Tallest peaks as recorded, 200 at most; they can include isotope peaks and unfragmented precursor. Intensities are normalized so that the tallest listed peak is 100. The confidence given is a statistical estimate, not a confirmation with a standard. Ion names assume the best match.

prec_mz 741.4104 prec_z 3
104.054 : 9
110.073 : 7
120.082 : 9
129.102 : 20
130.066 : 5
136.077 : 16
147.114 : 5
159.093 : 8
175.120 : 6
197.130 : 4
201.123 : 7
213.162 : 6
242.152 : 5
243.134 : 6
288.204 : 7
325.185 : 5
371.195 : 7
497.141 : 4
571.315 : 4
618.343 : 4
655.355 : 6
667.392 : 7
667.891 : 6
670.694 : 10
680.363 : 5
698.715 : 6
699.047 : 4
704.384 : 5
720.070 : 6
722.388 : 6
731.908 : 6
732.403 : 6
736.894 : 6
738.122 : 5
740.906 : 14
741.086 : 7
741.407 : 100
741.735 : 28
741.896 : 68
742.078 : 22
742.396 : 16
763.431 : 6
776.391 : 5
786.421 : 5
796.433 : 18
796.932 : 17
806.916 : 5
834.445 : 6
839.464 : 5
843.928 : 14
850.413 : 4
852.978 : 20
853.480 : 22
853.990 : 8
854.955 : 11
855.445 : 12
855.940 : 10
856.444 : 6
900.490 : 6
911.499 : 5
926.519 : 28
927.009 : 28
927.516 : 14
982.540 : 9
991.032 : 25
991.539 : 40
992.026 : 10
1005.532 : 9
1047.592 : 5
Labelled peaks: y1 (175.120), y12(2+) (667.392), y13(2+) (731.908), y14(2+) (796.433), y15(2+) (852.978), y16(2+) (926.519), y17(2+) (991.032), y18(3+) (698.715), b3 (242.152), b4 (371.195), b12-H2O(2+) (680.363), precursor(3+) (741.407), Imm-F (120.082), y12(2+) isotope (667.891), y18(3+) isotope (699.047), precursor(3+) isotope (741.735), y14(2+) isotope (796.932), y15(2+) isotope (853.480), y17(2+) isotope (991.539)
Possible identities:
#1 GAIEFLEEFKRGQGTLTLGR (90%)
Modifications: none | Molecular formula: C99H160N28O30 | Theoretical neutral mass: 2221.1855 Da | Precursor mass error: +10.7 ppm | Intensity explained: 43% | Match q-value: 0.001 | Protein: Selenate reductase, YgfK subunit (DEACI_0297, A0A8S0Y4I8) | Residues: 668-687 | Taxon: Acididesulfobacillus acetoxydans | Measured neutral mass: 2221.209 Da

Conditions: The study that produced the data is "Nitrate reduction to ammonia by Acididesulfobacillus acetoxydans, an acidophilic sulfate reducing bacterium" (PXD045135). The material is from Acididesulfobacillus acetoxydans. Experimental condition: strain: DSM 29876; material: cells; medium: anoxic basal medium with glycerol and yeast extract; time: mid-exponential phase; treatment: nitrate as electron acceptor (20 mM nitrate). Proteolysis was carried out with trypsin. The peptide ions were fragmented by HCD; the mass spectrometer was Orbitrap Exploris 480.